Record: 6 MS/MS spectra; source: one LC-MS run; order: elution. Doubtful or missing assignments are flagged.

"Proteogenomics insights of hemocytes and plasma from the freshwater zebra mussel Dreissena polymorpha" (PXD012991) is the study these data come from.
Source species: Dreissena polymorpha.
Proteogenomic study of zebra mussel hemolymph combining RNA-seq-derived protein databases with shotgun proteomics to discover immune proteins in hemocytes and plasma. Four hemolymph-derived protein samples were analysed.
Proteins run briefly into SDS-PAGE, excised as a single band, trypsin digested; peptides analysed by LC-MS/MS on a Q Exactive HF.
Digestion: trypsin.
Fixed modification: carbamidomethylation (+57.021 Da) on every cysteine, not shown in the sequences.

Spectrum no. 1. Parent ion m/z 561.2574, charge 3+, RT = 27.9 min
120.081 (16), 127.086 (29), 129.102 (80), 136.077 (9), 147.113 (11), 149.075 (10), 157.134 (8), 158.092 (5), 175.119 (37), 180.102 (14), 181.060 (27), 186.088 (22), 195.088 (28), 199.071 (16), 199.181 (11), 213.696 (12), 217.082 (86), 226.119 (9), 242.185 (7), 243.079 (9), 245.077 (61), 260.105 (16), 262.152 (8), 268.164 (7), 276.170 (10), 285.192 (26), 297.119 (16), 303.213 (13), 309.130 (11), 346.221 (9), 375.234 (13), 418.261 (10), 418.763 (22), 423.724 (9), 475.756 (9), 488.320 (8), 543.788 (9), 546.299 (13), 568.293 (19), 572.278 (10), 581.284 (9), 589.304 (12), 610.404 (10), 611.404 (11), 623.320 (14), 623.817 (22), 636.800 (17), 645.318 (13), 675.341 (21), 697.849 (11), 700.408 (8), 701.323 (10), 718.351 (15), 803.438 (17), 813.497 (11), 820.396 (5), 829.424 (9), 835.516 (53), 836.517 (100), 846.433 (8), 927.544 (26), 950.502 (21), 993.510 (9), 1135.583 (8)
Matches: unassigned

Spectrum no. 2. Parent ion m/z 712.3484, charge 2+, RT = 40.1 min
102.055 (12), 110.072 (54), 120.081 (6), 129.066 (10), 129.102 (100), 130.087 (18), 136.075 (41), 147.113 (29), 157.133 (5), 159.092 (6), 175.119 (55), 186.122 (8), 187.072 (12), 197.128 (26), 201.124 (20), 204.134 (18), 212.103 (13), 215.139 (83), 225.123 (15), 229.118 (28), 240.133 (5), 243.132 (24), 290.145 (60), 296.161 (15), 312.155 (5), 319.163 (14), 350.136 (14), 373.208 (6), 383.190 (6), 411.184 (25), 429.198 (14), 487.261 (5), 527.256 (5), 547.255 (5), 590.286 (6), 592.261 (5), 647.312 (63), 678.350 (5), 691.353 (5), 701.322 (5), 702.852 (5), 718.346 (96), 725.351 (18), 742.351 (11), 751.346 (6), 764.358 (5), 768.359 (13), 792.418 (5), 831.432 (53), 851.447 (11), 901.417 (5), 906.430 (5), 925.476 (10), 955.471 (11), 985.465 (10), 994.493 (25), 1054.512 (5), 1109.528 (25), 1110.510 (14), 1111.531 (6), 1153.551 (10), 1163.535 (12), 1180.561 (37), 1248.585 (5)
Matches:
- EIADYIAGGKDDR via the M+1 peak: 0.99
Mods: none
What each peak is: a1+ at 102.06; internal AG at 129.07; Imm-Y at 136.08; y1+ at 175.12; internal GK at 186.12; internal AD at 187.07; a2+ at 215.14; b2-H2O+ at 225.12; b2+ at 243.13; y2+ at 290.15; b3-H2O+ at 296.16; internal ADY at 350.14; b4-H2O+ at 411.18; b4+ at 429.20; y5+ at 590.29; b5+ at 592.26; y6+ at 647.31; y7-NH3+ at 701.32; y7+ at 718.35; y8+ at 831.43; y9+ at 994.49; y10+ at 1109.53; y11-NH3+ at 1163.54; y11+ at 1180.56; b12+ at 1248.59

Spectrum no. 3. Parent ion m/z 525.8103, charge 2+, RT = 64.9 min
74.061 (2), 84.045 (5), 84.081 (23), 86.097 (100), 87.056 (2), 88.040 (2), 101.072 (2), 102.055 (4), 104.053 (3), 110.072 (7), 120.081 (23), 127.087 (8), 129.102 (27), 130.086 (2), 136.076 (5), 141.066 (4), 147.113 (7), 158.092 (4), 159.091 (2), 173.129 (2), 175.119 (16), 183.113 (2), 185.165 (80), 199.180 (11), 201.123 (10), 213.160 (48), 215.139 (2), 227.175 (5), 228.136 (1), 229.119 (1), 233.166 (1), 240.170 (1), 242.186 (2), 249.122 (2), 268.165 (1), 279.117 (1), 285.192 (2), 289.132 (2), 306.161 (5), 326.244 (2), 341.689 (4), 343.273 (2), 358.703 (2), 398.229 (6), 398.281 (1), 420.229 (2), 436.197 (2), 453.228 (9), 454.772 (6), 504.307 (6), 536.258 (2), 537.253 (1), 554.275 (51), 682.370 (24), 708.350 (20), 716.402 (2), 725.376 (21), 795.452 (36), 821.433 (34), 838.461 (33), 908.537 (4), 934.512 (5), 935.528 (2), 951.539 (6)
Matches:
- VLLK[+43.0058]TFMR: 0.90
Mods: carbamylation on K4
What each peak is: Imm-T at 74.06; Imm-L/I at 86.10; Imm-M at 104.05; Imm-F at 120.08; y1-NH3+ at 158.09; y1+ at 175.12; a2+ at 185.17; internal LL-CO at 199.18; b2+ at 213.16; internal LL at 227.18; b4-H2O++ at 240.17; internal TF at 249.12; internal FM at 279.12; internal LK[+43.0058] at 285.19; y2-NH3+ at 289.13; y2+ at 306.16; b3+ at 326.24; y3-NH3+ at 436.20; y3+ at 453.23; y4-NH3+ at 537.25; y4+ at 554.28; y5-NH3+ at 708.35; y5+ at 725.38; y6-NH3+ at 821.43; y6+ at 838.46; y7-NH3+ at 934.51; y7+ at 951.54

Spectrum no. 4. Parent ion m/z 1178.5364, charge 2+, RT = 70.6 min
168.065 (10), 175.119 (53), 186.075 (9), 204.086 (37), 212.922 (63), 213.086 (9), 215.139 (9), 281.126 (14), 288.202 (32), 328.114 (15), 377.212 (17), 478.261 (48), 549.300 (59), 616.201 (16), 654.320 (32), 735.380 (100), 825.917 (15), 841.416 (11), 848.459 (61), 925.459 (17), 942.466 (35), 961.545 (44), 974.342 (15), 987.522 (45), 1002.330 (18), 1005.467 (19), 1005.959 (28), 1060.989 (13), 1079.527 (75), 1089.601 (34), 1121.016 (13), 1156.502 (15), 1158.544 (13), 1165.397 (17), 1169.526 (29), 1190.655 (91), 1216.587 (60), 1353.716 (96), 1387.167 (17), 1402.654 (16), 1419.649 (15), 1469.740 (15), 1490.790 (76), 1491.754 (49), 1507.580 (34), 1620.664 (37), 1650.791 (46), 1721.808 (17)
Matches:
- DTECGAACHYTQLIWATTTR via the M+1 peak: 0.99
Mods: only the fixed ones
What each peak is: y1+ at 175.12; b3-H2O+ at 328.11; y3+ at 377.21; y4+ at 478.26; y5+ at 549.30; b6-H2O+ at 616.20; y6+ at 735.38; y13++ at 825.92; y7+ at 848.46; y16++ at 925.46; y8+ at 961.55; a9+ at 974.34; b9+ at 1002.33; y17++ at 1005.47; y18-H2O++ at 1060.99; y9+ at 1089.60; b10+ at 1165.40; prec-NH3++ at 1169.53; y10+ at 1190.66; y11+ at 1353.72; y12+ at 1490.79; b13+ at 1507.58; b14+ at 1620.66; y13+ at 1650.79

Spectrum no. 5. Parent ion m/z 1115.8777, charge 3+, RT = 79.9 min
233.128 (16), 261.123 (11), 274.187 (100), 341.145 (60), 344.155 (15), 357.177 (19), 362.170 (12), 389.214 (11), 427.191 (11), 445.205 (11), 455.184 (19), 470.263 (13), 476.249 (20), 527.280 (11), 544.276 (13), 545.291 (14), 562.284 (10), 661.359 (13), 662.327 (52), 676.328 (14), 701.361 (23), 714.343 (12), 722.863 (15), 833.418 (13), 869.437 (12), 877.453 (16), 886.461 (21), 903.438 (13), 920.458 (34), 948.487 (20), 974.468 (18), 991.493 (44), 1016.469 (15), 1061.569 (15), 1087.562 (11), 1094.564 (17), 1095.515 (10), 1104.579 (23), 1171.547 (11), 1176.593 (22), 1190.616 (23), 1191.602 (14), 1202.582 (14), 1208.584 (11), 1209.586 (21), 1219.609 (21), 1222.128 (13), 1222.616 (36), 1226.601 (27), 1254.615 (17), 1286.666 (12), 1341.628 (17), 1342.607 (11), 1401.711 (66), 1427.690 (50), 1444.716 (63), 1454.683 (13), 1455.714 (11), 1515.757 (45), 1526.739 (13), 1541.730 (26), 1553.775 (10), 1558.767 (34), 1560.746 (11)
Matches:
- LSSSIGINNPENPYTTVNPQDIASK[+43.0058]WSDVR: 0.40
What each peak is: internal PY-CO at 233.13; internal PY at 261.12; y2+ at 274.19; internal NPE at 341.15; b4-H2O+ at 357.18; internal PYT at 362.17; y3+ at 389.21; b5-H2O+ at 470.26; y4+ at 476.25; b6-H2O+ at 527.28; y9-NH3++ at 544.28; b6+ at 545.29; internal PYTTV at 562.28; y5+ at 662.33; internal PYTTVN at 676.33; y12-NH3++ at 714.34; y12++ at 722.86; y6+ at 833.42; b9-NH3+ at 869.44; b9+ at 886.46; y7-NH3+ at 903.44; y7+ at 920.46; y8-NH3+ at 974.47; y8+ at 991.49; y9-NH3+ at 1087.56; y9+ at 1104.58; y10-NH3+ at 1202.58; b12-H2O+ at 1208.58; y10+ at 1219.61; b12+ at 1226.60; y12-NH3+ at 1427.69; y12+ at 1444.72; y13-NH3+ at 1541.73; y13+ at 1558.77

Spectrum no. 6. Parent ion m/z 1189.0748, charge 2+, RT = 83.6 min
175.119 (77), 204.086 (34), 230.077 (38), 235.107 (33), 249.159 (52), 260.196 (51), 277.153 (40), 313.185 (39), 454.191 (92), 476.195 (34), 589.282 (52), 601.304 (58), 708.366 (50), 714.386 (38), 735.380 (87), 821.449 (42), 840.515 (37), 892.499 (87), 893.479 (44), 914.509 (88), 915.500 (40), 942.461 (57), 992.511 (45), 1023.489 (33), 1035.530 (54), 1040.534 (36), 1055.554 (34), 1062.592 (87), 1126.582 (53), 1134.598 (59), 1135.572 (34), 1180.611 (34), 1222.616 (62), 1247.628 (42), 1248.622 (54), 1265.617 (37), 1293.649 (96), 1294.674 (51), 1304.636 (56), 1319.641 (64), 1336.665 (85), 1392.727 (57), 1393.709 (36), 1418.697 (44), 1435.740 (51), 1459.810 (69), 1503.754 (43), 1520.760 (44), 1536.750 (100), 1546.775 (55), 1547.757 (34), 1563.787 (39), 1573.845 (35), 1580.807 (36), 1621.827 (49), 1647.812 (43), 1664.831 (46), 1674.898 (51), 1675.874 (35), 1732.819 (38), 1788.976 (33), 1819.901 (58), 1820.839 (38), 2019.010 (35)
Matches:
- VVNMLSGEELGAEWTWSQ[+0.9840]ALR: 0.25
- VVNMLSGEELGAEWTWSQALR via the M+1 peak: 0.20
- VVN[+0.9840]MLSGEELGAEWTWSQALR: 0.10
- NDLQDLFHIDIDEFGCRLR via the M+1 peak: 0.05
What each peak is under the best match: y1+ at 175.12; b3+ at 313.19; y10+ at 1248.62; y12+ at 1418.70; y13+ at 1547.76; y16+ at 1820.84